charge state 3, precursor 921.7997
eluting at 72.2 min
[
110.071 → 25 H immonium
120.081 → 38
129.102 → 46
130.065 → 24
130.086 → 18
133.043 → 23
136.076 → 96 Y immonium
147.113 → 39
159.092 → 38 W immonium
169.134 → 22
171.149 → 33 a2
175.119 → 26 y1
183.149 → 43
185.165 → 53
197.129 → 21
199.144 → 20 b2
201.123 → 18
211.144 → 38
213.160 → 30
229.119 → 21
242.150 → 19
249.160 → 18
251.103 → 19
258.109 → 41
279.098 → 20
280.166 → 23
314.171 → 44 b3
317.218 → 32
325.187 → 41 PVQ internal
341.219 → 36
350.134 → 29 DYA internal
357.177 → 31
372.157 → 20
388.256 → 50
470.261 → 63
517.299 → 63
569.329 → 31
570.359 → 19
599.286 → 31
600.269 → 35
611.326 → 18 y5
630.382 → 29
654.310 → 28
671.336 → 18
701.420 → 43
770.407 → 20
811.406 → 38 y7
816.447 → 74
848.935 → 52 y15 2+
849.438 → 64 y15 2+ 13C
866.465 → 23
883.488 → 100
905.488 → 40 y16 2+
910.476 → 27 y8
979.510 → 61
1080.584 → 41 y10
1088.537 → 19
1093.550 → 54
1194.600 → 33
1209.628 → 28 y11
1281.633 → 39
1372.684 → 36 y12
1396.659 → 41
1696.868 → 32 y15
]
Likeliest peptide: VVDYAGWYLPVQYEGLVAEHEAVR (fairly confident)
Mods: none
Molecular formula: C129H187N31O37
Precursor mass error: +2.5 ppm
Intensity explained: 32%
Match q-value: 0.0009
Neutral mass: 2762.377 Da
Further peaks fit a co-eluting peptide: VIQEVSNLPLC[Carbamidomethyl]LDSTNYDAIEAGLK [z=3] - y1 147.113, b2 213.160, y3 317.218, b3 341.219, y4 388.256, b4 470.261, y5 517.299, b5 569.329, y6 630.382, y7 701.420, b7 770.407, y8 816.447, b8 883.488, y9 979.510, y10 1093.550, y11 1194.600, y12 1281.633, y13 1396.659

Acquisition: Proteins were subjected to digestion with trypsin. Instrument = Orbitrap Exploris 480; fragmentation = HCD.